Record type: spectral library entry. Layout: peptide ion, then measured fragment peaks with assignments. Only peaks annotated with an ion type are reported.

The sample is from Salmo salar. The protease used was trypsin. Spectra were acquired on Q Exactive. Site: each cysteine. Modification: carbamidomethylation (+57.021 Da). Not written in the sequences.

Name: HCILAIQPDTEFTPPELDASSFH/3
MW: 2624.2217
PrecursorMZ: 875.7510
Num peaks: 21
156.077 36 y1
171.113 16 int. TP-28
181.097 18 int. TP-18
199.108 14 int. TP
213.088 19 int. PD
296.125 22 int. PDT-18
298.098 31 b2
314.135 17 int. PDT
411.182 28 b3
443.177 21 int. PDTE
501.731 16 y9^2+
524.266 22 b4
548.247 20 y5
550.259 65 y10^2+
595.305 59 b5
708.388 63 b6
836.449 75 b7
1002.452 31 y9
1081.498 14 y10-18
1099.509 100 y10
1200.550 17 y11
Reliability: 0.99

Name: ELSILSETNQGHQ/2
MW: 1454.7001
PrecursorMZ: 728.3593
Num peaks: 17
173.129 48 int. LS-28
201.124 47 int. LS
215.139 100 a2
243.134 58 b2
312.155 93 b3-18
330.168 11 b3
341.158 44 y3
425.239 33 b4-18
469.210 12 y4
583.254 11 y5
684.305 40 y6
813.344 15 y7
882.374 15 y8-18
900.383 94 y8
995.448 17 y9-18
1013.467 71 y9
1126.565 10 y10
Reliability: 0.99